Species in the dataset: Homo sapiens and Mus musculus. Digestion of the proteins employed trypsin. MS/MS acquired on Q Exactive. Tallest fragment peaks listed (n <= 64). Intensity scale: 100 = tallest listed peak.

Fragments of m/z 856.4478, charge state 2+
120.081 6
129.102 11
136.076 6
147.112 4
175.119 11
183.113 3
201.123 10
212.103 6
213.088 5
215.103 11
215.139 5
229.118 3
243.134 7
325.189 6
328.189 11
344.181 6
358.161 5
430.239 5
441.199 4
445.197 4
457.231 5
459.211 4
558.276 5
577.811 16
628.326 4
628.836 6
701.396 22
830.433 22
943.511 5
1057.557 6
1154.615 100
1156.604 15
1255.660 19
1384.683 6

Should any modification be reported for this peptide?
No, there is none to report.

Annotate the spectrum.
  175.119 y_1
  201.123 int DI-CO
  212.103 int PN
  215.103 b_2
  215.139 int TL
  229.118 int DI
  243.134 int IE
  325.189 int PNL
  328.189 b_3
  344.181 int IET
  358.161 int DIE
  430.239 y_4
  457.231 b_4
  459.211 int DIET
  558.276 b_5
  577.811 y_11^2
  628.326 y_12^2
  701.396 y_7
  830.433 y_8
  943.511 y_9
  1057.557 y_10
  1154.615 y_11
  1255.660 y_12
  1384.683 y_13

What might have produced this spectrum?
VDIETPNLEGTLTGPR - 99%

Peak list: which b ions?
b2, b3, b4 and b5.

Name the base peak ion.
That peak, m/z 1154.615, is y_11: the last 11 residues (PNLEGTLTGPR), charge 1+.